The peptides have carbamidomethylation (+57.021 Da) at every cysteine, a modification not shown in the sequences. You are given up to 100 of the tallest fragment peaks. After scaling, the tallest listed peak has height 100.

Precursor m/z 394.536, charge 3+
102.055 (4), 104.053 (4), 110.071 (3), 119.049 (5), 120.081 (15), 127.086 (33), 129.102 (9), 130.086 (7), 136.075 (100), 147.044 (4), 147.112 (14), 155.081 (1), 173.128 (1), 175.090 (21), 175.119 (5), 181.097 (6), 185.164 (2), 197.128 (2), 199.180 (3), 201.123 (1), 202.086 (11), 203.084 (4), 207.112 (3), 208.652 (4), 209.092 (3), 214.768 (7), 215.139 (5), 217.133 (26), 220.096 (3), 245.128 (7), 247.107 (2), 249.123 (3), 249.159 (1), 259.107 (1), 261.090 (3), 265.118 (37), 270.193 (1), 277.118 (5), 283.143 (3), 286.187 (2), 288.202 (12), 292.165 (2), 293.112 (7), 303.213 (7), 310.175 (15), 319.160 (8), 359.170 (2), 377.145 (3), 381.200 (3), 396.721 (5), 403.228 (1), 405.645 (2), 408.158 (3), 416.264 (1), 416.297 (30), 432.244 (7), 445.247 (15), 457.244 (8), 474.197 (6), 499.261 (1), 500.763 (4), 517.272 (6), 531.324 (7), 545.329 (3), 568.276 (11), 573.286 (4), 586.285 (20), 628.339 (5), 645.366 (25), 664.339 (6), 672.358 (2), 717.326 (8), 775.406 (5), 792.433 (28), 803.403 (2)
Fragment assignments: 147.112 (y1); 303.213 (y2); 416.297 (y3); 208.652 (y3^2); 531.324 (y4); 645.366 (y5); 792.433 (y6); 396.721 (y6^2); 445.247 (y7^2); 293.112 (b2); 129.102 (y1-H2O); 130.086 (y1-NH3); 286.187 (y2-NH3); 628.339 (y5-NH3); 775.406 (y6-NH3); 500.763 (y8-H2O^2); 265.118 (a2); 217.133 (internal-PF-CO); 245.128 (internal-PF); 270.193 (internal-IR); 359.170 (internal-PFN); 377.145 (internal-FND); 474.197 (internal-PFND); 499.261 (internal-NDIR); 102.055 (immonium E); 120.081 (immonium F); 136.075 (immonium Y)
Best hit: YEPFNDIRK
Confidence: very high, 99%
Lower-ranked matches: none found
Monoisotopic mass: 1180.5877 Da; Bonds covered: 7 of 8; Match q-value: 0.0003; Observed mass: 1180.586 Da

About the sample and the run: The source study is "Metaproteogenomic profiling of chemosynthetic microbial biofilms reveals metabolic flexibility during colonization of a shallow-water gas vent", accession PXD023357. Experimental condition: organism: microbial mat metagenome (Epsilon- and Gammaproteobacteria); material: filamentous microbial biofilm; setting: shallow-water marine gas vent, about 3 m depth; extract: total protein, Laemmli buffer and urea, in-gel trypsin digest; method: label-free nanoLC-MS/MS, C18, Q Exactive HF, data-dependent acquisition. Digestion was done with trypsin.